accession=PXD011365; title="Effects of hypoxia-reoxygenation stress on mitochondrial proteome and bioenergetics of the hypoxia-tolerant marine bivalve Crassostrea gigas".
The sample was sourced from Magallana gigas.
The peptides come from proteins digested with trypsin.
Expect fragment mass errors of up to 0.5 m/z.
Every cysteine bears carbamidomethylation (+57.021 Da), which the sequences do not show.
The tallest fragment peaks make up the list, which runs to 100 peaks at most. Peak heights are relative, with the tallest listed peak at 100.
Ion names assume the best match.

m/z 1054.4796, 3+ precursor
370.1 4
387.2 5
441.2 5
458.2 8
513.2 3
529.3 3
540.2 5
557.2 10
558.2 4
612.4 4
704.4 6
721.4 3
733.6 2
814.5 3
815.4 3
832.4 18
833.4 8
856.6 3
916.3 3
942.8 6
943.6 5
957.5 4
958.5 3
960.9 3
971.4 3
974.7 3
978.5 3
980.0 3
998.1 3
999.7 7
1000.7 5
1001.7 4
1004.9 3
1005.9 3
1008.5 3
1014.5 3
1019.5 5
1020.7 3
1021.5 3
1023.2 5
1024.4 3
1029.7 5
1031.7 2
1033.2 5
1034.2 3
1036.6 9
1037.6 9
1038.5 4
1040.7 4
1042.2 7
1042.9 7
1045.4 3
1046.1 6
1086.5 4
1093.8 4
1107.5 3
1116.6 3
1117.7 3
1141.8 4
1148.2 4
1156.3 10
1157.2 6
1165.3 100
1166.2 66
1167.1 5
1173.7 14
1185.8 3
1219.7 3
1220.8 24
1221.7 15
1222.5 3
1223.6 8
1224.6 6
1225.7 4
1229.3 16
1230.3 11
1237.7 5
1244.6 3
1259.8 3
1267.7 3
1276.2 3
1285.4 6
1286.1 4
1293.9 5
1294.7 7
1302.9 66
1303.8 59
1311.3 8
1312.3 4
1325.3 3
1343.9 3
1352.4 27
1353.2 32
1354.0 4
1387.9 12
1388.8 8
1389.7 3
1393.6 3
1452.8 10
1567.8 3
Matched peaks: 387.2 b3; 458.2 b4; 557.2 b5; 558.2 b5 isotope; 704.4 b6; 815.4 b7-H2O; 832.4 b15-H2O 2+; 957.5 y8; 958.5 y8 isotope; 1086.5 y9; 1116.6 y20 2+; 1156.3 y21-H2O 2+; 1165.3 y21 2+; 1220.8 y22-H2O 2+; 1223.6 y10; 1224.6 y10 isotope; 1229.3 y22 2+; 1302.9 y23 2+; 1352.4 y24 2+; 1387.9 y25 2+; 1393.6 y12; 1452.8 y26 2+; 1567.8 y14
Best hit: CPEAVFQ(+0.98)PSFLGMESSGIHETTYNSIMK (45%); alternatively CPEAVFQPSFLGMESSGIHETTYNSIMK isolated at M+1 (5%)